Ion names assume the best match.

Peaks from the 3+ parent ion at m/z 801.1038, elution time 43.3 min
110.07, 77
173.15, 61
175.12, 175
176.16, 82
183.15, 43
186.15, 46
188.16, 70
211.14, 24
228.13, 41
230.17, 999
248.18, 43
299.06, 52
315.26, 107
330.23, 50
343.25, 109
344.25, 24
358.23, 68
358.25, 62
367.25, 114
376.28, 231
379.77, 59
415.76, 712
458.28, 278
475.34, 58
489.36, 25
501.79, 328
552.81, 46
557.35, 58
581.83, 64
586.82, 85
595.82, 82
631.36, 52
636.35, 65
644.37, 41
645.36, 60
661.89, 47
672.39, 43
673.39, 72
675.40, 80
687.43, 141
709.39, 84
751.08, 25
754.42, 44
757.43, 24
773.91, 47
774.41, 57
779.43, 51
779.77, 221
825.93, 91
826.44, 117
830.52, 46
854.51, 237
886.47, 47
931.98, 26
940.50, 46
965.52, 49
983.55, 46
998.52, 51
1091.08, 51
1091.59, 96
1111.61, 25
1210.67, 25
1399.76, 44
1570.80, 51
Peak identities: y1 175.12 | y5 644.37 | y7 854.51 | y8 983.55 | y9 1111.61 | y10 1210.67 | y14 1570.80 | b1 358.23 | b2++ 358.25 | b3 830.52 | b3++ 415.76 | b5++ 501.79 | b7++ 595.82 | b8++ 645.36 | b9++ 709.39 | b10++ 773.91 | b7-H2O++ 586.82 | b8-H2O++ 636.35 | b9-H2O 1399.76 | a1 330.23 | intact tag 230.17 | b10++ isotope 774.41
Putative peptide: (tmt)-QK(tmt)N(deam)GDTSVQEPLLNLER at M+1
Confidence: 90%
Elemental formula: C97[13C]8H176N26[15N]2O35
Share of listed intensity explained: 52%
Protein: Small ribosomal subunit protein mS34 (Mrps34, Q9JIK9)

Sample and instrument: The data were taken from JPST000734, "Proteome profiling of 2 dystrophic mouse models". Sample species: Mus musculus. Sample conditions: strain: C57BL/6 background; material: tibialis anterior muscle; health: mixed: healthy and Duchenne muscular dystrophy models; time: 80 weeks of age; multiplexed genotypes: wild type, mdx, mdx52 (3 mice each); fraction: IEF fraction 28. Proteins were digested with trypsin. MS2 spectra: HCD, acquired on Q Exactive.